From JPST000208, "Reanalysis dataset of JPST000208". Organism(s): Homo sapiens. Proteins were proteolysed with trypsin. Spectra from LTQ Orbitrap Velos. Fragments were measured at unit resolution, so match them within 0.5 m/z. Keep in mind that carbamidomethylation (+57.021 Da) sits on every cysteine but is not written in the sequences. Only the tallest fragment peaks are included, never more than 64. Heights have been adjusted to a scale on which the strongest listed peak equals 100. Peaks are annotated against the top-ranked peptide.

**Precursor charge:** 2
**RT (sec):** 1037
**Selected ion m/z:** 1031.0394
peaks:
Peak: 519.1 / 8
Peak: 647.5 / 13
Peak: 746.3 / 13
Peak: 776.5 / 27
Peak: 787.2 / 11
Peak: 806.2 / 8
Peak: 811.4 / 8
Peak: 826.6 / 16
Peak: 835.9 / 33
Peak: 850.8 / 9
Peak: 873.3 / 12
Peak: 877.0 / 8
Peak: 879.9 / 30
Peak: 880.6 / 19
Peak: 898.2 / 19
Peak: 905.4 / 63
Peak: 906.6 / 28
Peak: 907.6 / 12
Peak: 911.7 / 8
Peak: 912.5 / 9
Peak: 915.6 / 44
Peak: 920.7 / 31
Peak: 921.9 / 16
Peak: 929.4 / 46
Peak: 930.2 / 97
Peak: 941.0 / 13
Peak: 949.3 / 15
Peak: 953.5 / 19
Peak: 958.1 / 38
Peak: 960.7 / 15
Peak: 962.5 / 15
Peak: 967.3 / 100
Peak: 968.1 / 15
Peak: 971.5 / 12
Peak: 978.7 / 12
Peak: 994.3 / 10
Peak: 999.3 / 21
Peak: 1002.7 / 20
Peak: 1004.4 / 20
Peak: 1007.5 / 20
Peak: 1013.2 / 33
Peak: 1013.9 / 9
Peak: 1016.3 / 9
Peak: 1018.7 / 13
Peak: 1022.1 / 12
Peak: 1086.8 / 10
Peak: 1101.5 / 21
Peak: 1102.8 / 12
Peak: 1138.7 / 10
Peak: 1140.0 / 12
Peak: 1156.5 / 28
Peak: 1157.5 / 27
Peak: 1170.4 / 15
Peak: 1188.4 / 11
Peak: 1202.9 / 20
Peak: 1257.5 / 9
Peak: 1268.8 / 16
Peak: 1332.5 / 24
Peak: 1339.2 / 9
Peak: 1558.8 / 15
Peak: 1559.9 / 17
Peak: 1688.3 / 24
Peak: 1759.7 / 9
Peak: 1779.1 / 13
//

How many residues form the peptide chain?
19 residues.

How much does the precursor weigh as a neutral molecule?
Computed: 2060.064 Da. Method: (m/z − 1.00728) × 2.

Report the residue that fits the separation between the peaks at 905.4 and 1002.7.
The match is proline (P): gap 97.3, residue mass 97.1.

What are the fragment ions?
873.3 -> y9, 1156.5 -> y12 +PVS, 519.1 -> b4, 647.5 -> b5 +K, 776.5 -> b6 +E, 905.4 -> b7 +E, 1002.7 -> b8 +P, 1101.5 -> b9 +V, 1188.4 -> b10 +S, 1332.5 -> b12 +SG, 1558.8 -> b14 +PE, 929.4 -> b17++ +EAV, 958.1 -> b18++ +G, 1759.7 -> y17-NH3, 1170.4 -> b10-H2O, 1257.5 -> b11-H2O, 879.9 -> b16++ or y17-H2O++, 1022.1 -> parent-H2O++, 1559.9 -> b14 13C

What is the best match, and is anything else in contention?
RKFSKEEPVSSGPEEAVGK
Confidence: confident, 99%

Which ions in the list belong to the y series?
y9 and y12.

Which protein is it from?
Nucleolar protein 56 (NOP56, O00567), residues 560 to 578.